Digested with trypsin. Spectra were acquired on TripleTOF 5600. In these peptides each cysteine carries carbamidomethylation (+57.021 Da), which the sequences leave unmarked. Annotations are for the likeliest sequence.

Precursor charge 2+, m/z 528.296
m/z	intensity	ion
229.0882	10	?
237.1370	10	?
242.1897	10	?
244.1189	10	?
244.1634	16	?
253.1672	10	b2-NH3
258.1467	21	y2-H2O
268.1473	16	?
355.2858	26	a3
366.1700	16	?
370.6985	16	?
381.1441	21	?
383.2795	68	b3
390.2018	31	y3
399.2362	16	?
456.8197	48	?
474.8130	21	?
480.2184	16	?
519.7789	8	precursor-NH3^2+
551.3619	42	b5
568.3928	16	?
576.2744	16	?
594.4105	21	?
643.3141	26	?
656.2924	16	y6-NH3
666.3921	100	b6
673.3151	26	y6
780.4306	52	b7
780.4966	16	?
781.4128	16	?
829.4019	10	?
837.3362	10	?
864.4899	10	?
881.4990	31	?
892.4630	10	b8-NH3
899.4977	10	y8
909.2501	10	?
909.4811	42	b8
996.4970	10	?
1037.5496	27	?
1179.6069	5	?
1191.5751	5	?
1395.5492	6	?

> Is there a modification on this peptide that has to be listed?
No modification to report.

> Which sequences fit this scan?
RLLPADNEK, 99%

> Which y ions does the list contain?
y3, y6 and y8.

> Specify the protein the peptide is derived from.
Acetyltransferase component of pyruvate dehydrogenase complex (LOC110533249, A0A8K9XBC0), residues 607 to 615 (not unique: other genes encoding it, 2).